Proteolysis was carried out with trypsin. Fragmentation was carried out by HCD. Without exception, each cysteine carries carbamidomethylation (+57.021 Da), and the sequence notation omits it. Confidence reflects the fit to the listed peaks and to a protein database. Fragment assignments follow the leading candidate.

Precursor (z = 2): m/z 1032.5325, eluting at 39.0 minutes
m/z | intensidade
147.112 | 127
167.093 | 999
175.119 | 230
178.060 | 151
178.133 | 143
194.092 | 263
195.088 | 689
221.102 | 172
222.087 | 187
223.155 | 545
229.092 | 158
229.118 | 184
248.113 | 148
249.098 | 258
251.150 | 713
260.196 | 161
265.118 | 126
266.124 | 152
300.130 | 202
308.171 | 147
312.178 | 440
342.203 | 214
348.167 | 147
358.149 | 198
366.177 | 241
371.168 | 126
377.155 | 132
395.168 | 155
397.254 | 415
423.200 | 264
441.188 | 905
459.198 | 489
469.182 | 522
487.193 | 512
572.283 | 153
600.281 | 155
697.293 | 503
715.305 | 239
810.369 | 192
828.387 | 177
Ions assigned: b4-H2O (469.182) | b4 (487.193) | b6-H2O (697.293) | a4 (459.198) | y3 (397.254) | internal GHID (423.200) | internal HID (366.177) | b6 (715.305) | internal IDI (342.203) | internal NNA (300.130) | internal YGH (358.149) | b7-H2O (810.369) | b7 (828.387) | y2 (260.196) | b5 (600.281) | internal EQH (395.168) | a5 (572.283) | internal GHI (308.171) | internal EQH-H2O (377.155) | y1 (147.112) | internal NNAA (371.168) | a2 (265.118)
Likeliest peptide: EYGHIDILVNNAAEQHLK
Confidence: 0.90
Not ruled out: -
Mods: none | Error: +3.3 ppm | Cleavages seen: 7 of 17 | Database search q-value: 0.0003 | Observed mass: 2063.050 Da